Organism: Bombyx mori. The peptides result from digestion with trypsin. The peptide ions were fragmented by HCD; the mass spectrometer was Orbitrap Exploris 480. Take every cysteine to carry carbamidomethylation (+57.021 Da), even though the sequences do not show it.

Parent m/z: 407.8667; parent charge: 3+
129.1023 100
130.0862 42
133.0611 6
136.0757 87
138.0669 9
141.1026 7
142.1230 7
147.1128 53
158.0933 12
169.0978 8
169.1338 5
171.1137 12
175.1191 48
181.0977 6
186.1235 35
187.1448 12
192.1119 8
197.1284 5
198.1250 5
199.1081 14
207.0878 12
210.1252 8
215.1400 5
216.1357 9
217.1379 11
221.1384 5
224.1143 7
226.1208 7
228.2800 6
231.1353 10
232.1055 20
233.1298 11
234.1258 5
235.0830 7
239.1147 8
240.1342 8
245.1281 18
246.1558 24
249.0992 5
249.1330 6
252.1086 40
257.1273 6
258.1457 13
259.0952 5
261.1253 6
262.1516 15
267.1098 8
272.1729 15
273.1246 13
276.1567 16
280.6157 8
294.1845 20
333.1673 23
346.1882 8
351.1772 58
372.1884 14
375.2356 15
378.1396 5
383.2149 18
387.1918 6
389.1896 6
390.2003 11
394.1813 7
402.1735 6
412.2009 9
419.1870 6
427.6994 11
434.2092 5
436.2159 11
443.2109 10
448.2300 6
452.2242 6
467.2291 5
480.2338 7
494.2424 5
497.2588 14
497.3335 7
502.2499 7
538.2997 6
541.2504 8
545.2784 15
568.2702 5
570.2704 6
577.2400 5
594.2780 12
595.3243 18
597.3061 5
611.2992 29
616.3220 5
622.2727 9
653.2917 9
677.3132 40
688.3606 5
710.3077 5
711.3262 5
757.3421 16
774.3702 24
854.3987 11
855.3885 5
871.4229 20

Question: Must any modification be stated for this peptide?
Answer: None to report.

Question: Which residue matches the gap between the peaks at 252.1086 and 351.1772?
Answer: Delta = 99.0686; match: valine (V) (residue mass 99.0684).

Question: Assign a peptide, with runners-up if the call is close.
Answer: HNVPYNNHAR (99%)

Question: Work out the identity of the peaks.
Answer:
175.1191  y1
246.1558  y2
383.2149  y3
192.1119  y3++
497.2588  y4
249.1330  y4++
774.3702  y6
871.4229  y7
436.2159  y7++
252.1086  b2
351.1772  b3
448.2300  b4
611.2992  b5
158.0933  y1-NH3
480.2338  y4-NH3
757.3421  y6-NH3
854.3987  y7-NH3
427.6994  y7-NH3++
235.0830  b2-NH3
333.1673  b3-H2O
594.2780  b5-NH3
224.1143  a2
136.0757  imm. Y

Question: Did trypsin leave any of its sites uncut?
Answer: No site was missed.

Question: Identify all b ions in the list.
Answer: b2, b3, b4 and b5.